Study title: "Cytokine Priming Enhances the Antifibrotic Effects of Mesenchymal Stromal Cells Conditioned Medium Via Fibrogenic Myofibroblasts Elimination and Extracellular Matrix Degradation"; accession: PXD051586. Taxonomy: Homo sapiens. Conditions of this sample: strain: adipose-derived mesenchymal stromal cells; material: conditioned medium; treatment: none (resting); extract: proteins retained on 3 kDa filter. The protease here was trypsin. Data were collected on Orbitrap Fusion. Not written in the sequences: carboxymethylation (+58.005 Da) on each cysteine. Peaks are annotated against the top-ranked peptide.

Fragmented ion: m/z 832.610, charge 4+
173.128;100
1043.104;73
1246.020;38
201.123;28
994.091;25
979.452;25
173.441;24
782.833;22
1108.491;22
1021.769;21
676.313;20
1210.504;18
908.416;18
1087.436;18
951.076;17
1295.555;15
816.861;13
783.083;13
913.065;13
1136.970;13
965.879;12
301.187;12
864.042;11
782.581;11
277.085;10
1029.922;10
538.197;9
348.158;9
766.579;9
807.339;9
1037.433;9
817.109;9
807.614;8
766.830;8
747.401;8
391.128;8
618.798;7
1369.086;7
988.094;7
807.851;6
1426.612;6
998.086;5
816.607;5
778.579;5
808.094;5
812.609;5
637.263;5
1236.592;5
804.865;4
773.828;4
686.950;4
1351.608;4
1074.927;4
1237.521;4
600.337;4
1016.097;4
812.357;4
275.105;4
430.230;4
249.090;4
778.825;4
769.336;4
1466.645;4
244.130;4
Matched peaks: a2 173.128 | b2 201.123 | int(DK) 244.130 | int(M(ox)E-CO) 249.090 | int(M(ox)E) 277.085 | y3 301.187 | b3 348.158 | int(M(ox)EN) 391.128 | y4 430.230 | int(M(ox)ENF) 538.197 | y6 600.337 | y11^2+ 618.798 | y12^2+ 676.313 | y18^3+ 686.950 | y7 747.401 | y14^2+ 769.336 | y27^4+ 782.581 | y27^4+ isotope 782.833 | y27^4+ 2nd isotope 783.083 | y15^2+ 804.865 | b21^3+ 807.339 | precursor-CH4SO^4+ 816.607 | precursor-CH4SO^4+ isotope 816.861 | precursor-CH4SO^4+ 2nd isotope 817.109 | y23^3+ 864.042 | b8 908.416 | y24^3+ 913.065 | y25^3+ 951.076 | y17^2+ 965.879 | y9 979.452 | y26^3+ 994.091 | y18^2+ 1029.922 | y27^3+ 1043.104 | y19^2+ 1087.436 | y10 1108.491 | y20^2+ 1136.970 | b21^2+ 1210.504 | y11 1236.592 | y22-NH3^2+ 1237.521 | y22^2+ 1246.020 | y23^2+ 1295.555 | y12 1351.608 | y24^2+ 1369.086 | y13 1466.645
Sequences that fit:
#1 TVM(ox)ENFVAFVDKCCAADDKEACFAVEGPK | 99%
Mods: oxidation on M3 | Chemical formula: C142H215N33O51S4 | Monoisotopic mass: 3326.4128 Da | Share of listed intensity explained: 82% | Backbone bonds with an ion: 23 of 28 | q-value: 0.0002 | Protein's organism: Bos taurus | Observed mass: 3326.411 Da | Residues the ladder does not order: T1-V2, A24-V25, G27-K29